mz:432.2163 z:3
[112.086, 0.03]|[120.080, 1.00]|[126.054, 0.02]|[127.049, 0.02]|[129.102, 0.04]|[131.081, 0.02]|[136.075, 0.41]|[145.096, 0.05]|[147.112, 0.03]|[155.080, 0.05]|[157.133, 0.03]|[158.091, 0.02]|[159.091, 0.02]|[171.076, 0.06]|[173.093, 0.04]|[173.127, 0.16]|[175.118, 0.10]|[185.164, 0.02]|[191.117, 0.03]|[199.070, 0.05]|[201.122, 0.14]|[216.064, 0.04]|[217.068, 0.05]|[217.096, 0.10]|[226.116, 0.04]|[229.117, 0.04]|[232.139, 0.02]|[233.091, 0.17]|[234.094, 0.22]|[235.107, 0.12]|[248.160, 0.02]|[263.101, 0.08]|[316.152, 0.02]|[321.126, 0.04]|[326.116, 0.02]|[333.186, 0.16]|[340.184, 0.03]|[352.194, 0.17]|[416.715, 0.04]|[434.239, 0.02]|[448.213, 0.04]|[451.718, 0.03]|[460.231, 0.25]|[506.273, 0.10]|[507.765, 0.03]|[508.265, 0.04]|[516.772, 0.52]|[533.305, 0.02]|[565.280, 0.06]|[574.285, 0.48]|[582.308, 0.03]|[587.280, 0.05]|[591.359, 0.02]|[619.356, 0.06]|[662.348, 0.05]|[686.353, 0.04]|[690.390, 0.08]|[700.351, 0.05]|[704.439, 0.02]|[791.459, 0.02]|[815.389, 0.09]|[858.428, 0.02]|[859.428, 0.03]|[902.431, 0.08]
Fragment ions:
175.118	y1
232.139	y2
333.186	y3
448.213	y4
352.194	y6(2+)
416.715	y7(2+)
460.231	y8(2+)
516.772	y9(2+)
574.285	y10(2+)
263.101	b2
158.091	y1-NH3
686.353	y6-NH3
815.389	y7-NH3
902.431	y8-NH3
451.718	y8-NH3(2+)
507.765	y9-H2O(2+)
565.280	y10-H2O(2+)
235.107	a2
173.127	internal-LS-CO
201.122	internal-LS
229.117	internal-DL
112.086	R-NH3 immonium
120.080	F immonium
508.265	y9-H2O(2+)+i
Likeliest peptide: FDLSEVRDTGR
Certainty: 0.99
Lower-ranked matches: n/a
Theoretical neutral mass: 1293.6313 Da
Error: -3.3 ppm
Explained intensity: 63%

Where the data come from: Digest: trypsin. Acquisition details: instrument Orbitrap Exploris 480, fragmentation HCD.